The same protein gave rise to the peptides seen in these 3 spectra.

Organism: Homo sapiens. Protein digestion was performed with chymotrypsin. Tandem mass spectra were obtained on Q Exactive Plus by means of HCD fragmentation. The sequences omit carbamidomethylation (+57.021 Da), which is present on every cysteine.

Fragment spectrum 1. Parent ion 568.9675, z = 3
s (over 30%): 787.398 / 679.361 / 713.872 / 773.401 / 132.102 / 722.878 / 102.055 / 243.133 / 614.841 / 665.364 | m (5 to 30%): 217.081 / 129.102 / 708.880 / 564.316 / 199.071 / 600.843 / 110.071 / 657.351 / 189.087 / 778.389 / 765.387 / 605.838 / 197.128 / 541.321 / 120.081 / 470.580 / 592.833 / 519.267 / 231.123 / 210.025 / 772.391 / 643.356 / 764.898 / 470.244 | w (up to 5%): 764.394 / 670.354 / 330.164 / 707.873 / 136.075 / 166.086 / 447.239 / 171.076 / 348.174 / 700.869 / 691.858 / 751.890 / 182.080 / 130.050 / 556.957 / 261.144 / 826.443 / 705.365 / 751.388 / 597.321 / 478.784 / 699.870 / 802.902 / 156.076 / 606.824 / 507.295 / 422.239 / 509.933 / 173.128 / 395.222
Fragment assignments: [(132.10, "y1"), (261.14, "y2"), (348.17, "y3"), (422.24, "b7++"), (478.78, "b8++"), (507.30, "b9++"), (564.32, "b10++"), (614.84, "b11++"), (679.36, "b12++"), (722.88, "b13++"), (787.40, "b14++"), (243.13, "y2-H2O"), (330.16, "y3-H2O"), (826.44, "b7-NH3"), (605.84, "b11-H2O++"), (670.35, "b12-H2O++"), (713.87, "b13-H2O++"), (778.39, "b14-H2O++"), (189.09, "internal ES-CO"), (199.07, "internal ES-H2O"), (217.08, "internal ES"), (102.06, "imm. E")]
Match: TTRIRSQIGNTESEL (prob. 0.99)

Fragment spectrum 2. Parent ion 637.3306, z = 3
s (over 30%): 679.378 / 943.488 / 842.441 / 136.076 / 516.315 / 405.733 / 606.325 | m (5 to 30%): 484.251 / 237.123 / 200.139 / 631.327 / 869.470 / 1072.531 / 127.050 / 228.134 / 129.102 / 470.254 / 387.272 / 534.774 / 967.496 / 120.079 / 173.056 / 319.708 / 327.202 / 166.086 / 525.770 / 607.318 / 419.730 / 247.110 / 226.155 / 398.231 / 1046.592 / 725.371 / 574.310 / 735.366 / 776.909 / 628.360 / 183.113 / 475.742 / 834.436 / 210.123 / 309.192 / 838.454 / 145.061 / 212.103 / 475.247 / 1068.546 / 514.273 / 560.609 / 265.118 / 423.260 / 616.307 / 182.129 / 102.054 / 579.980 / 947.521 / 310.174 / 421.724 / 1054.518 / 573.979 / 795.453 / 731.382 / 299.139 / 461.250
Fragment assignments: [(387.27, "y3"), (516.32, "y4"), (679.38, "y5"), (842.44, "y6"), (421.72, "y6++"), (943.49, "y7"), (1072.53, "y8"), (776.91, "y12++"), (869.47, "y14++"), (579.98, "y14+++"), (173.06, "b2"), (514.27, "b5"), (725.37, "b7"), (838.45, "b8"), (419.73, "b8++"), (967.50, "b9"), (484.25, "b9++"), (1068.55, "b10"), (534.77, "b10++"), (616.31, "b11++"), (1054.52, "y8-H2O"), (475.25, "b9-H2O++"), (475.74, "b9-NH3++"), (525.77, "b10-H2O++"), (145.06, "a2"), (631.33, "prec-H2O+++"), (200.14, "internal NL-CO"), (212.10, "internal PN"), (228.13, "internal NL"), (237.12, "internal TY-CO"), (265.12, "internal TY"), (102.05, "imm. E"), (136.08, "imm. Y")]
Match: GN[Deamidated]GKRPNLETYYERVL (prob. 0.98)

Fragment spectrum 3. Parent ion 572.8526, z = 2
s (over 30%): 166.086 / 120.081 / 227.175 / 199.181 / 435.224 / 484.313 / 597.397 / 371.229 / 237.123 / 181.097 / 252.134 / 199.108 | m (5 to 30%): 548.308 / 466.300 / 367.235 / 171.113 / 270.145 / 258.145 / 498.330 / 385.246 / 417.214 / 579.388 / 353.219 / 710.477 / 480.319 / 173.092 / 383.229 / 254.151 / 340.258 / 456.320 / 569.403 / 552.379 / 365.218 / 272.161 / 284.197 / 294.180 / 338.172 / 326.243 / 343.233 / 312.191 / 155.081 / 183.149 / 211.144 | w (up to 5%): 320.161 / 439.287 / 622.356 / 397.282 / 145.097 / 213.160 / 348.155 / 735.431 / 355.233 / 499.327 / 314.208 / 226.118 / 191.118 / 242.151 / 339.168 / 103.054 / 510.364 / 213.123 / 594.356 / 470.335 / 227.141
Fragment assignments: [(166.09, "y1"), (237.12, "y2"), (338.17, "y3"), (435.22, "y4"), (548.31, "y5"), (227.18, "b2"), (340.26, "b3"), (498.33, "b5"), (597.40, "b6"), (710.48, "b7"), (320.16, "y3-H2O"), (417.21, "y4-H2O"), (480.32, "b5-H2O"), (579.39, "b6-H2O"), (199.18, "a2"), (470.34, "a5"), (569.40, "a6"), (145.10, "internal TA-CO"), (155.08, "internal TA-H2O"), (171.11, "internal AV"), (173.09, "internal TA"), (181.10, "internal PT-H2O"), (183.15, "internal LP-CO"), (199.11, "internal PT"), (211.14, "internal LP"), (213.16, "internal VL"), (252.13, "internal PTA-H2O"), (254.15, "internal ISA-H2O"), (258.15, "internal SAV"), (270.15, "internal PTA"), (272.16, "internal ISA"), (284.20, "internal AVL"), (294.18, "internal LPT-H2O"), (312.19, "internal LPT"), (314.21, "internal LIS"), (371.23, "internal ISAV"), (383.23, "internal LPTA"), (385.25, "internal LISA"), (120.08, "imm. F")]
Match: ILISAVLPTAF (prob. 0.99)

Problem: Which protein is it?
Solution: Ganglioside-induced differentiation-associated protein 1 (GDAP1, Q8TB36).

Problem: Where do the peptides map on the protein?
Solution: TTRIRSQIGNTESEL (157-171), GNGKRPNLETYYERVL (269-284), ILISAVLPTAF (299-309).

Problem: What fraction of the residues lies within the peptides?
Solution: 42 of its 358 residues (12%).